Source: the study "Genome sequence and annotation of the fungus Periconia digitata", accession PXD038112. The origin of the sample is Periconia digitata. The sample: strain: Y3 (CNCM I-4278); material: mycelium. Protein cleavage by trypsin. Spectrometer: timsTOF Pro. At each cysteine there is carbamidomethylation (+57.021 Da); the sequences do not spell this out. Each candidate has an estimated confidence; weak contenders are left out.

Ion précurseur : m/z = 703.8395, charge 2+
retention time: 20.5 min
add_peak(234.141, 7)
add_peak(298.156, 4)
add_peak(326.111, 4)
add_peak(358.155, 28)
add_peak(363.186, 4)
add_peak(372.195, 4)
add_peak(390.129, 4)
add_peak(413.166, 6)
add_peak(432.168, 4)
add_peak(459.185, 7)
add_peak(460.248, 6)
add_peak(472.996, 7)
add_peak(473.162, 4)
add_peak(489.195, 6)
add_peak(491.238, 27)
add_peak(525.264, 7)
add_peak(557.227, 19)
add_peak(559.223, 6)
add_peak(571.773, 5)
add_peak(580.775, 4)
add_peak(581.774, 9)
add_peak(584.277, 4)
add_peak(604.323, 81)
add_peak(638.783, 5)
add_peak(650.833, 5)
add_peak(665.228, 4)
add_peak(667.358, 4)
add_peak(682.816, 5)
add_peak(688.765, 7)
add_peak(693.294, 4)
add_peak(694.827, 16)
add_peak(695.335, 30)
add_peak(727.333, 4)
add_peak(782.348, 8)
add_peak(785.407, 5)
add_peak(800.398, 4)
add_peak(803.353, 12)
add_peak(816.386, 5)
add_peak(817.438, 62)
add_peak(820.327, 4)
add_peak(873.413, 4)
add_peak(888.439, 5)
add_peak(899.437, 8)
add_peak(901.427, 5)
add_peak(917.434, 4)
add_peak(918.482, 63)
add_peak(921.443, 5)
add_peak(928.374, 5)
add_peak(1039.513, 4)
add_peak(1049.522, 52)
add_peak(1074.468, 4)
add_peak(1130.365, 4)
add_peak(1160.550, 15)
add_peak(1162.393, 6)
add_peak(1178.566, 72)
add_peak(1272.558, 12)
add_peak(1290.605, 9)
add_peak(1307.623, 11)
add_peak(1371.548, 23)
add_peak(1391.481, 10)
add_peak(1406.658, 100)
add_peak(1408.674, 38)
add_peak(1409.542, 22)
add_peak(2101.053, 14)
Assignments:
234.14 → y2
358.16 → b3
363.19 → y3
390.13 → int EEM
489.20 → b4
491.24 → y4
525.26 → y9++
580.78 → y10-H2O++
604.32 → y5
694.83 → prec-H2O++
695.34 → prec-NH3++
800.40 → y7-NH3
803.35 → b7
817.44 → y7
918.48 → y8
1049.52 → y9
1160.55 → y10-H2O
1178.57 → y10
1290.61 → y11-NH3
1307.62 → y11
Proposed sequence: VEEMTNVIQESK
Estimated confidence: 99%
Modifications: none
Chemical formula: C58H99N15O23S
Mass error: -8.1 ppm
Backbone bonds with an ion: 9 of 11
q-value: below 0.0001
From protein: 60S ribosomal protein L36 (PDIGIT_LOCUS14648, A0A9W4XWV0)
Location: 142-153
Observed mass: 1405.664 Da
Stretches of unproven order: N6-V7, S11-K12